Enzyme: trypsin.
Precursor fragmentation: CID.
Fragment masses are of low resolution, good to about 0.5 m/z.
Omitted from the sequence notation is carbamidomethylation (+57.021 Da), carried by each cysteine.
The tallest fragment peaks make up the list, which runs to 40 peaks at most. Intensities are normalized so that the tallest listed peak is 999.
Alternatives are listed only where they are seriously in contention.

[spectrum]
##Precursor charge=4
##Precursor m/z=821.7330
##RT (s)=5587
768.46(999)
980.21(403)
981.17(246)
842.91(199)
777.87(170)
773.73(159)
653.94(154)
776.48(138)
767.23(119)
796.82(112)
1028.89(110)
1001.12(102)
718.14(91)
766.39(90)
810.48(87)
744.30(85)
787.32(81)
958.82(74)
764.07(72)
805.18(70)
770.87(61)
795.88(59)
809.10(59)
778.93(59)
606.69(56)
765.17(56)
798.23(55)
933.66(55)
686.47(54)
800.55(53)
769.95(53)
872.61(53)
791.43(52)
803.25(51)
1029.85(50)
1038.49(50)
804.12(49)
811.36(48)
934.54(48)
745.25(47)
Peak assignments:
| m/z | ion |
|---|---|
| 980.21 | y19^2+ |
| 653.94 | y19^3+ |
| 1028.89 | y29^3+ |
| 1001.12 | b19^2+ |
| 768.46 | b7-H2O |
Hits:
1) VTSEVNRLLAELPASVHALTGVDLSKIPLIK | 90%
Modifications: none
Molecular formula: C148H255N39O44
Error: +3.5 ppm
Neutral mass: 3282.903 Da